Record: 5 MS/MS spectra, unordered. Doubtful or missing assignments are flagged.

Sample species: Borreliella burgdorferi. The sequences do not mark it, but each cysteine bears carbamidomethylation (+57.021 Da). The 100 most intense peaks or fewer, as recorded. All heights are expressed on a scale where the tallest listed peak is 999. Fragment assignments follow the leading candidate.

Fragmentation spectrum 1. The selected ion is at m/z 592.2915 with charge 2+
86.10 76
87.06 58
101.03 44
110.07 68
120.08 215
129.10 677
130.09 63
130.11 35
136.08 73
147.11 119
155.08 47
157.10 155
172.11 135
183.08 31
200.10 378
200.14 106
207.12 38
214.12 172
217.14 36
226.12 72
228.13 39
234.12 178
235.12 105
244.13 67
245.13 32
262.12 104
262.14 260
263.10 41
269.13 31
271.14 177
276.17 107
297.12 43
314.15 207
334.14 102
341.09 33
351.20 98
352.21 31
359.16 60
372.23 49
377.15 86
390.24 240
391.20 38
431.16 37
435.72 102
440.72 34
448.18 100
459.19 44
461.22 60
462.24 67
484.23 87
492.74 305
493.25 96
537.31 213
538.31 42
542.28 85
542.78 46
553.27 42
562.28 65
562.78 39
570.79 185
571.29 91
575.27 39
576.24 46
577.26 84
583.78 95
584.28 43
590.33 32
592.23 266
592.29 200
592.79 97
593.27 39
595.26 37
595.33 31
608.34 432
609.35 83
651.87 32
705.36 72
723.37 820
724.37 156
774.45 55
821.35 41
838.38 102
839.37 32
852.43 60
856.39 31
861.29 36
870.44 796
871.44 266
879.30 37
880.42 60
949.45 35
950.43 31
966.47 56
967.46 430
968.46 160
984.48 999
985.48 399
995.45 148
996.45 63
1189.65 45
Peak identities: 147.11 y(1); 262.14 y(2); 390.24 y(3); 537.31 y(4); 608.34 y(5); 723.37 y(6); 870.44 y(7); 435.72 y(7)^2; 984.48 y(8); 492.74 y(8)^2; 542.28 y(9)^2; 129.10 y(1)-H2O; 130.09 y(1)-NH3; 244.13 y(2)-H2O; 372.23 y(3)-H2O; 590.33 y(5)-H2O; 705.36 y(6)-H2O; 852.43 y(7)-H2O; 966.47 y(8)-H2O; 967.46 y(8)-NH3; 484.23 y(8)-NH3^2; 214.12 internal-VN; 234.12 internal-NF-CO; 262.12 internal-NF; 263.10 internal-FD; 276.17 internal-FK; 334.14 internal-FDA; 377.15 internal-NFD; 391.20 internal-FKD; 448.18 internal-NFDA; 462.24 internal-DAFK; 87.06 immonium N; 120.08 immonium F; 130.11 y(1)-H2O iso1; 493.25 y(8)^2 iso1; 538.31 y(4) iso1; 542.78 y(9)^2 iso1; 609.35 y(5) iso1; 724.37 y(6) iso1; 871.44 y(7) iso1; 968.46 y(8)-NH3 iso1; 985.48 y(8) iso1
Putative peptide: [+42.0106]-GVNFDAFKDK isolated at M+1
How sure: 90%
Theoretical neutral mass: 1181.5717 Da; Share of listed intensity explained: 66%

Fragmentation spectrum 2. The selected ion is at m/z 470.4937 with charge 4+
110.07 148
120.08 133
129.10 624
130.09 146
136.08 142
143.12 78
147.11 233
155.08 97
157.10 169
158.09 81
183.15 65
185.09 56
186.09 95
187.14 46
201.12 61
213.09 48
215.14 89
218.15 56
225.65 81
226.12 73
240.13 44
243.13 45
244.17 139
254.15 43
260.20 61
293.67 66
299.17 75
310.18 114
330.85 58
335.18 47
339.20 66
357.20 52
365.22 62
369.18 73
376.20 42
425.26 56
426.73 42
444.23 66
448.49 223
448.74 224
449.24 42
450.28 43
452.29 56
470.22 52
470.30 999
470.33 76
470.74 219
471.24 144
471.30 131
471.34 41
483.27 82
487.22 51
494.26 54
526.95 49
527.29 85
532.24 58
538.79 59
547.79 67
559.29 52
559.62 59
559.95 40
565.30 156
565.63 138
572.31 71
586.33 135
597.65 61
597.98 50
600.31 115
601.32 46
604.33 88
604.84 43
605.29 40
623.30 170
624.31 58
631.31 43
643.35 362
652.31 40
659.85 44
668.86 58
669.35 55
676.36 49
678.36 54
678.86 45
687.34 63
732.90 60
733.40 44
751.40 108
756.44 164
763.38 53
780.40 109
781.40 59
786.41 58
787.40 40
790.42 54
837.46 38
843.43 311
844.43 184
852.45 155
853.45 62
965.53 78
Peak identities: -
Putative peptide: no reliable match

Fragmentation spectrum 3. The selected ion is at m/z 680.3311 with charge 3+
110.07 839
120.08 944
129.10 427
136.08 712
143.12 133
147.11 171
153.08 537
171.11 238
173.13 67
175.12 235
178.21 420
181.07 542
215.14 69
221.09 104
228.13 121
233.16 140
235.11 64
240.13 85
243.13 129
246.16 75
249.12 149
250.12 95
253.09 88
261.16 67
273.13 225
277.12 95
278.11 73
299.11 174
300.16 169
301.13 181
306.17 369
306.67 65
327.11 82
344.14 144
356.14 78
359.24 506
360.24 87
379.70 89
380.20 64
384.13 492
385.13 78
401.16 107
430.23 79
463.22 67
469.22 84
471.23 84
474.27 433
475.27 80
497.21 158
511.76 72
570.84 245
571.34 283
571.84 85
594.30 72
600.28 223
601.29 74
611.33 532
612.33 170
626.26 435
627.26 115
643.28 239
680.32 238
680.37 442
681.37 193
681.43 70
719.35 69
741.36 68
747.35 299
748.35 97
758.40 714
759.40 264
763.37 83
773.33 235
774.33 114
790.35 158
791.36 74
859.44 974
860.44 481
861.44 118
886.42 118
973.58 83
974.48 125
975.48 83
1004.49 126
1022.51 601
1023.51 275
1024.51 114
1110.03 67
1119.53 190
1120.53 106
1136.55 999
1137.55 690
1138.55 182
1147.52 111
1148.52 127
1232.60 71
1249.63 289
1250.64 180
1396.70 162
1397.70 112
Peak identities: 175.12 y(1); 246.16 y(2); 359.24 y(3); 474.27 y(4); 611.33 y(5); 306.17 y(5)^2; 758.40 y(6); 379.70 y(6)^2; 859.44 y(7); 430.23 y(7)^2; 1022.51 y(8); 511.76 y(8)^2; 1136.55 y(9); 1249.63 y(10); 1396.70 y(11); 763.37 y(12)^2; 594.30 y(5)-NH3; 741.36 y(6)-NH3; 1004.49 y(8)-H2O; 1119.53 y(9)-NH3; 1232.60 y(10)-NH3; 143.12 internal-GL-CO; 171.11 internal-GL; 215.14 internal-LE-CO; 221.09 internal-YG; 228.13 internal-IN; 233.16 internal-FI-CO; 243.13 internal-LE; 249.12 internal-TF; 250.12 internal-NY-CO; 253.09 internal-HD; 261.16 internal-FI; 277.12 internal-EF; 278.11 internal-NY; 300.16 internal-GLE; 463.22 internal-YGLE; 110.07 immonium H; 120.08 immonium F; 136.08 immonium Y; 306.67 y(5)^2 iso1; 360.24 y(3) iso1; 380.20 y(6)^2 iso1; 475.27 y(4) iso1; 612.33 y(5) iso1; 759.40 y(6) iso1; 860.44 y(7) iso1; 861.44 y(7) iso2; 1023.51 y(8) iso1; 1024.51 y(8) iso2; 1120.53 y(9)-NH3 iso1; 1137.55 y(9) iso1; 1138.55 y(9) iso2; 1250.64 y(10) iso1; 1397.70 y(11) iso1
Putative peptide: [+42.0106]-HYGLEFINYTFHDIAR isolated at M+1
How sure: 99%
Theoretical neutral mass: 2036.9745 Da; Share of listed intensity explained: 62%

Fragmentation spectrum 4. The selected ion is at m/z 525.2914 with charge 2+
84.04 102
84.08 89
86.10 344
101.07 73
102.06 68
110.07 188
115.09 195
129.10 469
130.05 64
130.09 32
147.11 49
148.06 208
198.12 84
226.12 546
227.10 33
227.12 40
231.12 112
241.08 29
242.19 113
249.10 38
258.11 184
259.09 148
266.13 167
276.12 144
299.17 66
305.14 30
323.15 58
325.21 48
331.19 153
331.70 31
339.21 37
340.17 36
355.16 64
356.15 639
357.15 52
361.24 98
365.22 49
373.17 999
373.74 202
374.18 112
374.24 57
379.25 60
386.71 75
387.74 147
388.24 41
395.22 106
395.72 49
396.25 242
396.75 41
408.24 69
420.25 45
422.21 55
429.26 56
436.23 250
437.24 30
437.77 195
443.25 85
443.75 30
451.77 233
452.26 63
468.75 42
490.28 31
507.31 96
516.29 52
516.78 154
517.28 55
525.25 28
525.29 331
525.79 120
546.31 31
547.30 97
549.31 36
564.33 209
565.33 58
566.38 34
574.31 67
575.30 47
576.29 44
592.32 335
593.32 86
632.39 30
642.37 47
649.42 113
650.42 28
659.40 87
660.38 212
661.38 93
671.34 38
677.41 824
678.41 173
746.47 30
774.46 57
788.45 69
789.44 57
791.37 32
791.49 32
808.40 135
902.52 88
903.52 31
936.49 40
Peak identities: -
Putative peptide: no reliable match

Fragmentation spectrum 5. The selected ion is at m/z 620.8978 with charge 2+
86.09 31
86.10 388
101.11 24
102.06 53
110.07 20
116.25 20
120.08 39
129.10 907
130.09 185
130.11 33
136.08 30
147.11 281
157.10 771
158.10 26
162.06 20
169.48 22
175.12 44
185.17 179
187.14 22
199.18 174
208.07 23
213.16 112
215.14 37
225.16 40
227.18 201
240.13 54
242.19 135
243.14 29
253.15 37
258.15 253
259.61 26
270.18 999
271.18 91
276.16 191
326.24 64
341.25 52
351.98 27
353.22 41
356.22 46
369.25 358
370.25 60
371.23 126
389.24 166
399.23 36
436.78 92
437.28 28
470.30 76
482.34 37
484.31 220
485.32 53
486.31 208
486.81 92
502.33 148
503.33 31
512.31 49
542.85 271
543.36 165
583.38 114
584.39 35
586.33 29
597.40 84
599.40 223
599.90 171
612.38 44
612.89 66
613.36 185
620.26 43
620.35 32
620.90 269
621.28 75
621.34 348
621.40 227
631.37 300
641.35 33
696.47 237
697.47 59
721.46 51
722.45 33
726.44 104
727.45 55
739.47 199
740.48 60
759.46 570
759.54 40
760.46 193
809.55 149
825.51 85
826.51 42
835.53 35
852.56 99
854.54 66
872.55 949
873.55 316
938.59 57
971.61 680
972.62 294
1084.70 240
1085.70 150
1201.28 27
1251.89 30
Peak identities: 147.11 y(1); 276.16 y(2); 389.24 y(3); 502.33 y(4); 631.37 y(5); 759.46 y(6); 872.55 y(7); 436.78 y(7)^2; 971.61 y(8); 486.31 y(8)^2; 1084.70 y(9); 542.85 y(9)^2; 129.10 y(1)-H2O; 130.09 y(1)-NH3; 258.15 y(2)-H2O; 371.23 y(3)-H2O; 484.31 y(4)-H2O; 613.36 y(5)-H2O; 854.54 y(7)-H2O; 185.17 internal-LV-CO; 199.18 internal-IL-CO; 213.16 internal-LV; 215.14 internal-EI-CO; 227.18 internal-IL; 242.19 internal-LK; 243.14 internal-EI; 326.24 internal-LVL; 341.25 internal-VLK; 356.22 internal-EIL; 470.30 internal-VLKE; 86.10 immonium L/I; 101.11 immonium K; 102.06 immonium E; 130.11 y(1)-H2O iso1; 437.28 y(7)^2 iso1; 485.32 y(4)-H2O iso1; 486.81 y(8)^2 iso1; 503.33 y(4) iso1; 543.36 y(9)^2 iso1; 760.46 y(6) iso1; 873.55 y(7) iso1; 972.62 y(8) iso1; 1085.70 y(9) iso1
Putative peptide: [+42.0106]-ILVLKEILEK isolated at M+1
How sure: 90%
Theoretical neutral mass: 1238.7850 Da; Share of listed intensity explained: 60%